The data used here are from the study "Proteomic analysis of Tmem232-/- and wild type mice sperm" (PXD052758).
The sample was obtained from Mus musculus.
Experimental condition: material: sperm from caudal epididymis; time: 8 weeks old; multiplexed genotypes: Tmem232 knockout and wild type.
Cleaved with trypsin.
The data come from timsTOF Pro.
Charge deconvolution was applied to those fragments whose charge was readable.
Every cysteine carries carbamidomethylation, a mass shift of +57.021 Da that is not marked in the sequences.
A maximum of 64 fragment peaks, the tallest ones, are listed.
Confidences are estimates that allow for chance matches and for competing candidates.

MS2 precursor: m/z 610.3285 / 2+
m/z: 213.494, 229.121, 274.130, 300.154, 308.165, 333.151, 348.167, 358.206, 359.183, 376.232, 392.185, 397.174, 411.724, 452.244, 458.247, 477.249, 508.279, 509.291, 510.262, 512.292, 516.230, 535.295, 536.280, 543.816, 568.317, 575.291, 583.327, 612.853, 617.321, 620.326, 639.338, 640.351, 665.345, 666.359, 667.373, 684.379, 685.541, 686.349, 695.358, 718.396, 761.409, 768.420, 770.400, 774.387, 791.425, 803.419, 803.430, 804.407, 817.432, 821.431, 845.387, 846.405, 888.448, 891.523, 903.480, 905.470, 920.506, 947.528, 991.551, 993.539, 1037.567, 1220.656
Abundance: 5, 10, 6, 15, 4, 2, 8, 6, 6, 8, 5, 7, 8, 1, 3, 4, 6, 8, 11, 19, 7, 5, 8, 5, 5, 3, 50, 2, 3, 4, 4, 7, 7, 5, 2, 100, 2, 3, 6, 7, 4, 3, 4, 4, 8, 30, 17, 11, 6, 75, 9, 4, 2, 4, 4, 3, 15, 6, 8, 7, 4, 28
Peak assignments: 512.292 [y4]; 583.327 [y5 +A]; 684.379 [y6 +T]; 821.431 [y7 +H]; 920.506 [y8 +V]; 991.551 [y9 +A]; 229.121 [b2 +DL]; 300.154 [b3 +A]; 536.280 [b5 +VH]; 358.206 [y3-NH3]; 666.359 [y6-H2O]; 803.430 [y7-H2O]; 804.407 [y7-NH3]; 903.480 [y8-NH3]; 452.244 [y8-NH3++]; 543.816 [y10-H2O++]
Call: DLAVHTAHSLR, secure
Modifications: none; Formula: C52H86N18O16; Theoretical neutral mass: 1218.6469 Da; Mass error: -3.7 ppm; Explained intensity: 55%; Observed mass: 1218.642 Da